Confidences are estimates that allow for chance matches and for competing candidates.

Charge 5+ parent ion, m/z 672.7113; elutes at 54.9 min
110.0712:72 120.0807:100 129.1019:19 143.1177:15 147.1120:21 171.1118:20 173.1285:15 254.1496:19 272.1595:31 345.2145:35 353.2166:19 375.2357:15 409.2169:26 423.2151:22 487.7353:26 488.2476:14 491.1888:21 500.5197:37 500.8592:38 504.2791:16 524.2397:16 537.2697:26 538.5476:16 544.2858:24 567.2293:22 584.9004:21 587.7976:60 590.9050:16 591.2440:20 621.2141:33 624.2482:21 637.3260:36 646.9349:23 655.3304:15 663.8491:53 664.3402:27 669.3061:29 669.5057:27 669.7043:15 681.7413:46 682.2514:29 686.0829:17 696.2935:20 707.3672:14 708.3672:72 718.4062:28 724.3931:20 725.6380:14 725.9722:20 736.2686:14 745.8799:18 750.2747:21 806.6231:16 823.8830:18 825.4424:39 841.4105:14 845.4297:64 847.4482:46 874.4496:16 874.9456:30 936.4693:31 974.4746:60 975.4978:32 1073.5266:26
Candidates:
1) HC[Carbamidomethyl]ADHPNNWDDHLSAVSFAFNVTHLEPTK | high, 90%
Mods: carbamidomethylation on C2 | Chemical formula: C148H211N43O46S | Precursor error: -0.4 ppm | Share of listed intensity explained: 44% | Bonds covered: 12 of 28 | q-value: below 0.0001 | Protein: Gypsy retrotransposon integrase-like protein 1 (GIN1, Q9NXP7) | Protein's organism: Homo sapiens | Order taken from the database: H1-H5, P6-D11, S17-A19, F20-V22, H24-E26, P27-T28
Peak identities: y1 at 147.1120, y3 at 345.2145, y6 at 724.3931, y7 at 825.4424, y13 2+ at 745.8799, y16 2+ at 874.4496, b5 at 621.2141, b11 2+ at 681.7413, b12 2+ at 750.2747, b12 3+ at 500.5197, b14 3+ at 567.2293, b15 3+ at 590.9050, b19 3+ at 725.6380, y1-H2O at 129.1019, y6-NH3 at 707.3672, precursor-NH3 5+ at 669.3061, internal LSA-H2O at 254.1496, internal LSA at 272.1595, internal HLSA at 409.2169, Imm-H at 110.0712, Imm-F at 120.0807, b12 3+ iso1 at 500.8592, b15 3+ iso1 at 591.2440, precursor-NH3 5+ iso1 at 669.5057, precursor-NH3 5+ iso2 at 669.7043, b19 3+ iso1 at 725.9722, y16 2+ iso1 at 874.9456

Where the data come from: The biological material was derived from Homo sapiens. The sample: material: cell lysate affinity pull-down. The digestion used trypsin. Acquisition details: instrument Q Exactive Plus, fragmentation HCD.